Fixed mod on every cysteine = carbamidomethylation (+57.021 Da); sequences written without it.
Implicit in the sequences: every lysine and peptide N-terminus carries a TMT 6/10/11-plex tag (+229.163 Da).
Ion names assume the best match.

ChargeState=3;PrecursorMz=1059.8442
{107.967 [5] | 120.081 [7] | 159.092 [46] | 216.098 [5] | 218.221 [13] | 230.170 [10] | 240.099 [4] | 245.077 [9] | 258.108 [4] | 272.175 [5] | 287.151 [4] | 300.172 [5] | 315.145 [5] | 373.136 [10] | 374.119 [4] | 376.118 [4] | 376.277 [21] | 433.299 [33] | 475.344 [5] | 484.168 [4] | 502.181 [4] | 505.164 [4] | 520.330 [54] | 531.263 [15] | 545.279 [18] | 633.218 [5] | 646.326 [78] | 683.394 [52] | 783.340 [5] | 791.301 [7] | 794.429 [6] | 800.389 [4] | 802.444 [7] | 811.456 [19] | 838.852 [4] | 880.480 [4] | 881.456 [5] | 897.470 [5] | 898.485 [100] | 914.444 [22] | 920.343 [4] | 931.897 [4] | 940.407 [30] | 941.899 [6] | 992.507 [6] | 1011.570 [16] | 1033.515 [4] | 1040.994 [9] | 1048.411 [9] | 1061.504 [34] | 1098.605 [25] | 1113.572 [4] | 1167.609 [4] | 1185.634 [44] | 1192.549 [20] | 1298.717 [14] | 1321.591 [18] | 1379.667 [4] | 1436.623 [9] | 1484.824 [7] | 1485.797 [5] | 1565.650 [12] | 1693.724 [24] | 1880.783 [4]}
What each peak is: 376.28 is y1 +K; 433.30 is y2 +G; 520.33 is y3 +S; 683.39 is y4 +Y; 811.46 is y5 +Q; 898.49 is y6 +S; 1011.57 is y7 +I; 1098.61 is y8 +S; 1185.63 is y9 +S; 1298.72 is y10 +L; 545.28 is b3 +EGE; 646.33 is b4 +T; 914.44 is b7 +PGN; 1061.50 is b8 +F; 1192.55 is b9 +M; 1321.59 is b10 +E; 1436.62 is b11 +D; 1693.72 is b13 +EQ; 794.43 is y5-NH3; 880.48 is y6-H2O; 881.46 is y6-NH3; 1033.52 is a8; 216.10 is int SQ; 240.10 is int EQ-H2O; 245.08 is int ED; 258.11 is int EQ; 272.18 is int WL-CO; 287.15 is int QW-CO; 300.17 is int WL; 315.15 is int QW; 373.14 is int DEQ; 374.12 is int EDE; 376.12 is int MED; 502.18 is int EDEQ; 505.16 is int MEDE; 120.08 is Imm-F; 159.09 is Imm-W; 230.17 is whole tag
Hits:
#1 EGETPGNFMEDEQWLSSISQYSGK - 0.99
Modified residues: only the fixed ones
Share of listed intensity explained: 80%
Bond coverage: 18 of 23
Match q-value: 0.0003
From protein: SPARC/osteonectin, cwcv and kazal like domains proteoglycan 2 (Spock2, A0ABK0M3A9)
Protein positions: 31-54
Protein's organism: Rattus norvegicus
Measured neutral mass: 3176.511 Da
Order taken from the database: E1-E3, P5-N7, E12-Q13

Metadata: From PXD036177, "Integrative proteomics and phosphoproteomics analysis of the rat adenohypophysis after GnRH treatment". The sample was prepared from Rattus norvegicus. Recorded for this sample: material: adenohypophysis; multiplexed conditions: negative control and GnRH (gonadorelin) treated. For digestion, trypsin was used. Spectra were acquired by HCD fragmentation; the instrument was Q Exactive HF.